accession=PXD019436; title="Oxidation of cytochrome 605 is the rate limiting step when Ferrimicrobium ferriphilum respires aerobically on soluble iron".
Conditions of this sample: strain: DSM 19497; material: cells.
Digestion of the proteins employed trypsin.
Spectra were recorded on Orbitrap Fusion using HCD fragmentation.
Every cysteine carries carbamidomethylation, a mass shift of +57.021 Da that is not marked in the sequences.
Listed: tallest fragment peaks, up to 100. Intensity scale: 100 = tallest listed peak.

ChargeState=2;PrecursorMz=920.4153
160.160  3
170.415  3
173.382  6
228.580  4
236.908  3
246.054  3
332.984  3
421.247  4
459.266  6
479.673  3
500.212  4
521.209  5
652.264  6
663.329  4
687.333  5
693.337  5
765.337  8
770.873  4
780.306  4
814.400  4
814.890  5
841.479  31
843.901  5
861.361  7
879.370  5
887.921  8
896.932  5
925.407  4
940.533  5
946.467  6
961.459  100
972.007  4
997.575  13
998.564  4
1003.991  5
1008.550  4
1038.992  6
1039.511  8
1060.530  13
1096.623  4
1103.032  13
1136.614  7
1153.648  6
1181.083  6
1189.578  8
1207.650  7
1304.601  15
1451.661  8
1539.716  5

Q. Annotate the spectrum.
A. 521.209 = y4 | 652.264 = y5 | 765.337 = y6 | 780.306 = b7 | 861.361 = b8-H2O | 879.370 = b8 | 961.459 = y8 | 1060.530 = y9 | 1189.578 = y10 | 1304.601 = y11 | 1451.661 = y12

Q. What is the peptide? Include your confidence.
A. ATESFDQ(deam)VPVLMDCAR
Confidence in the match: firm